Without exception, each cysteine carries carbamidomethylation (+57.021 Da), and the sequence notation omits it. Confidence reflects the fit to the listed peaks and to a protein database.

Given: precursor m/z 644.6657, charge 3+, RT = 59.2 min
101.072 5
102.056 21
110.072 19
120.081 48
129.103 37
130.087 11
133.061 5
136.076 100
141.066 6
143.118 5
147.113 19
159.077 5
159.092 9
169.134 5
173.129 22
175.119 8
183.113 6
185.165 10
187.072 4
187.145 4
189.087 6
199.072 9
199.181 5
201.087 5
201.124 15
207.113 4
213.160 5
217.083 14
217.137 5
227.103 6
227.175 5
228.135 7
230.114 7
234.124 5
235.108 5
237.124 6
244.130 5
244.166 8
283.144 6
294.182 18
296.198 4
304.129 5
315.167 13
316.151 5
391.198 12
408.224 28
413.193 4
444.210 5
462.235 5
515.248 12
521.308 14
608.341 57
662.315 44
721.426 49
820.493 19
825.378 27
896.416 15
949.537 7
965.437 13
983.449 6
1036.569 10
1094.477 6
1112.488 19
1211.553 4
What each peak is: 147.113 (y1); 294.182 (y2); 408.224 (y3); 521.308 (y4); 608.341 (y5); 721.426 (y6); 820.493 (y7); 949.537 (y8); 1036.569 (y9); 244.130 (b2); 315.167 (b3); 444.210 (b4); 515.248 (b5); 662.315 (b6); 825.378 (b7); 413.193 (b7^2); 896.416 (b8); 983.449 (b9); 1112.488 (b10); 1211.553 (b11); 129.103 (y1-H2O); 130.087 (y1-NH3); 391.198 (y3-NH3); 227.103 (b2-NH3); 965.437 (b9-H2O); 1094.477 (b10-H2O); 141.066 (internal AS-H2O); 159.077 (internal AS); 173.129 (internal LS-CO); 183.113 (internal LS-H2O); 185.165 (internal VL-CO); 187.072 (internal DA); 189.087 (internal SE-CO); 199.072 (internal SE-H2O); 201.087 (internal AE); 201.124 (internal LS); 207.113 (internal YA-CO); 213.160 (internal VL); 217.083 (internal SE); 228.135 (internal IN); 235.108 (internal YA); 316.151 (internal SEV); 462.235 (internal SINF); 102.056 (imm. E); 120.081 (imm. F); 136.076 (imm. Y)
Peptide candidates:
1. KDAEAFYASEVLSINFK (confidence 0.99)
Matched intensity: 87%
Cleavages seen: 15 of 16
Order not shown by the fragments: K1-D2

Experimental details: Proteolysis: trypsin. Run on Q Exactive HF-X.